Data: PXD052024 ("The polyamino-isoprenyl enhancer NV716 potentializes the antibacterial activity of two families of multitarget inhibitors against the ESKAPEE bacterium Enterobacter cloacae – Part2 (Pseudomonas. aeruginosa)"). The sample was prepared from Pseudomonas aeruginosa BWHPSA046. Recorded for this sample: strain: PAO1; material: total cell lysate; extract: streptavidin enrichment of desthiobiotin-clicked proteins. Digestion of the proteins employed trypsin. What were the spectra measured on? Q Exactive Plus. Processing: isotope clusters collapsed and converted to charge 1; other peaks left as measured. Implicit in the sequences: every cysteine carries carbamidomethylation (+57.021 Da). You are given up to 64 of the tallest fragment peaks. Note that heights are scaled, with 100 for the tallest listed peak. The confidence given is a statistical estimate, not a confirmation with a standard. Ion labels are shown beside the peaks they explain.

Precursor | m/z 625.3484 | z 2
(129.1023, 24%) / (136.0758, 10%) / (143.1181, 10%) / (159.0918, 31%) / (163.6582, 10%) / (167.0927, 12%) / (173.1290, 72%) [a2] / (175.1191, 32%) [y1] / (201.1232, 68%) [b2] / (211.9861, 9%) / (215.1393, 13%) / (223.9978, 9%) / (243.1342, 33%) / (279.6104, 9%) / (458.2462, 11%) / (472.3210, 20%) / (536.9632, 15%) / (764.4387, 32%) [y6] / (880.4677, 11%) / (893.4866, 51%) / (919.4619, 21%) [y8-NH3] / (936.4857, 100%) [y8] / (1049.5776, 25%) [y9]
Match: SLIGDSAFLK[Carbamyl]R
Est. probability: 35%
Could also be: something else, probability 65%
Observed mass: 1248.682 Da